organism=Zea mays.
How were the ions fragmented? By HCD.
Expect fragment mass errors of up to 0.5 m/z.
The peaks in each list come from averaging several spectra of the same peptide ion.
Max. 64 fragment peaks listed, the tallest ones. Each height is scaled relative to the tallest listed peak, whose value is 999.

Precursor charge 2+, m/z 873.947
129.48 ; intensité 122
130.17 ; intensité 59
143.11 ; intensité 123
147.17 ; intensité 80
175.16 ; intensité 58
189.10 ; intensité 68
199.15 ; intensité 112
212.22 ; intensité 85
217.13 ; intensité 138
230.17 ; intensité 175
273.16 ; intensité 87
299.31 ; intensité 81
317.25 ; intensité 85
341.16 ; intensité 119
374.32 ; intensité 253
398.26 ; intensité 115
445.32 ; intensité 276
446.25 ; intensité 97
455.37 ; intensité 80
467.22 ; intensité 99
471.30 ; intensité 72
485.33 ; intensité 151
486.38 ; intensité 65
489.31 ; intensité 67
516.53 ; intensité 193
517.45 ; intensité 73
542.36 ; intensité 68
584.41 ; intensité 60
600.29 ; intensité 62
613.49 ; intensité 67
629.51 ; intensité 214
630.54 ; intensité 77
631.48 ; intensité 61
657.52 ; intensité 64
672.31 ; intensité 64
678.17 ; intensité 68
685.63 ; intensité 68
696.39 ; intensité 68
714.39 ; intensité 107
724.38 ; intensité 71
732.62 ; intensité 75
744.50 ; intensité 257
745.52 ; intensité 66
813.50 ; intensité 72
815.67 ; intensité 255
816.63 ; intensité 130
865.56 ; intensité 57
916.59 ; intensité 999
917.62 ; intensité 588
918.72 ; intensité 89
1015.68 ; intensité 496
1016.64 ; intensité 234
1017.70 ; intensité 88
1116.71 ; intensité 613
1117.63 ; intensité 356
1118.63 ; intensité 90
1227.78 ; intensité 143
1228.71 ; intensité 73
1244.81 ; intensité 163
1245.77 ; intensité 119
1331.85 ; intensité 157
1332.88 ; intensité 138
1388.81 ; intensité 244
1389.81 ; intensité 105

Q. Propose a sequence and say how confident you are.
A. AASEGSQTVTADLAAGGIK
Chance of being right: 99%
Alternatives: nothing close

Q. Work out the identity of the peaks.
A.
130.17: y1-NH3
143.11: b2
147.17: y1
212.22: b3-H2O
230.17: b3
299.31: y3-H2O
317.25: y3
341.16: b4-H2O
374.32: y4
398.26: b5-H2O
445.32: y5
446.25: y5 M+1
485.33: b6-H2O
486.38: b6-H2O M+1
516.53: y6
517.45: y6 M+1
629.51: y7
630.54: y7 M+1
657.52: y14-H2O²⁺
714.39: b8-H2O
744.50: y8
745.52: y8 M+1
813.50: b9-H2O
815.67: y9
816.63: y9 M+1
916.59: y10
917.62: y10 M+1
1015.68: y11
1016.64: y11 M+1
1116.71: y12
1117.63: y12 M+1
1227.78: y13-NH3
1228.71: y13-NH3 M+1
1244.81: y13
1245.77: y13 M+1
1331.85: y14
1332.88: y14 M+1
1388.81: y15
1389.81: y15 M+1

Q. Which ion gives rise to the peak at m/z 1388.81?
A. mz=1388.81; ion=y15; description=the last 15 residues (GSQTVTADLAAGGIK), charge 1+